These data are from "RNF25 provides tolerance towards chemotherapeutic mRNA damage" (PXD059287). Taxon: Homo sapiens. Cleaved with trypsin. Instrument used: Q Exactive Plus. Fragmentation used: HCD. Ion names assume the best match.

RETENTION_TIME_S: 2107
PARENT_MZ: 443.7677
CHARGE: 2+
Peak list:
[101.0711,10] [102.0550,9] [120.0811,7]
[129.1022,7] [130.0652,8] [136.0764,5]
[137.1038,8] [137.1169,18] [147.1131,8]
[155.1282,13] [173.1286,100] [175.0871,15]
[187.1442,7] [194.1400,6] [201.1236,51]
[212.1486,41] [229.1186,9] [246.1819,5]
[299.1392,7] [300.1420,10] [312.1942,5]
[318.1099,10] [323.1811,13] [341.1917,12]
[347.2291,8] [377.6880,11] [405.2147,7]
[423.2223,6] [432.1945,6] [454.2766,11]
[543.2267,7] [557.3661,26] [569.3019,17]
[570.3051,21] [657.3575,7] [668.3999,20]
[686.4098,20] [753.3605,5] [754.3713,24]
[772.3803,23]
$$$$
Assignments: immonium E 102.0550, y1-H2O 129.1022, y1 147.1131, a2 173.1286, b2 201.1236, y2 246.1819, internal-PLT 312.1942, y3 347.2291, y5 557.3661, y6-H2O 668.3999, y6 686.4098
Assignment: TVEPLTVK
Posterior probability: 99%
Formula: C40H71N9O13
Error: +4.2 ppm
Cleavages seen: 5 of 7
Neutral mass: 885.521 Da